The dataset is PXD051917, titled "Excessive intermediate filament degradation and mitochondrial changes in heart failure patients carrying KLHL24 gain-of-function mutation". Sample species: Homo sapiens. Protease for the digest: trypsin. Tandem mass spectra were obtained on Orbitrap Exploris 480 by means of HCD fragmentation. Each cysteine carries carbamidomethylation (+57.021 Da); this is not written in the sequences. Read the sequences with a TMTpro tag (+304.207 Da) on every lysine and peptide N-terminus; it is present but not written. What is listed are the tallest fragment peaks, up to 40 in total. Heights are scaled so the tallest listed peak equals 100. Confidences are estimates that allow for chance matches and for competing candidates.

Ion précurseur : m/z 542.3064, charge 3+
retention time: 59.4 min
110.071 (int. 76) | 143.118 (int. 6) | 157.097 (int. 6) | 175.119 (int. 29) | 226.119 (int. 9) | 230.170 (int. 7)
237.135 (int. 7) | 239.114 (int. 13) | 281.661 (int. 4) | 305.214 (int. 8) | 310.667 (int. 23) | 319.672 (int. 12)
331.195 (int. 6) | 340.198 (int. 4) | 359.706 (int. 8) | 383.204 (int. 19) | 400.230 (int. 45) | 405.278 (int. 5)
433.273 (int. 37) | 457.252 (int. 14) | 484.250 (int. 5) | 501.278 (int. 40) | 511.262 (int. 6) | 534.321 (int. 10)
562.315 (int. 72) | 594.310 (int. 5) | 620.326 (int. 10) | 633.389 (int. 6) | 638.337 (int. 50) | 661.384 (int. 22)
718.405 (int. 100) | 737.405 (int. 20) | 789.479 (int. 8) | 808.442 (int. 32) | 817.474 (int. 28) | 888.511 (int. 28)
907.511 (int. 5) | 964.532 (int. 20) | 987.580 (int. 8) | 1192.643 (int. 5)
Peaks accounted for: imm. H at 110.071, internal-VG at 157.097, y(1) at 175.119, internal-PQ at 226.119, internal-VH at 237.135, internal-HT at 239.114, whole tag at 305.214, y(5)-H2O++ at 310.667, y(5)++ at 319.672, y(3)-NH3 at 383.204, y(3) at 400.230, a(1) at 405.278, b(1) at 433.273, y(4)-NH3 at 484.250, y(4) at 501.278, a(2) at 534.321, b(2) at 562.315, y(5)-H2O at 620.326, a(3) at 633.389, y(5) at 638.337, b(3) at 661.384, b(4) at 718.405, y(6) at 737.405, a(5) at 789.479, y(7) at 808.442, b(5) at 817.474, b(6) at 888.511, y(8) at 907.511, y(9) at 964.532, b(7) at 987.580, y(11) at 1192.643
Best hit: QEVGVAVHTPQR - very high, 99%
Formula: C64[13C]7H118N20[15N]2O21
Monoisotopic mass: 1623.9017 Da
Precursor mass error: -2.7 ppm
Bonds covered: 10 of 11
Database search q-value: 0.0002
From protein: Laminin subunit alpha-5 (LAMA5, O15230)
Location: 1122-1133
Taxon: Homo sapiens
Residues the ladder does not order: P10-Q11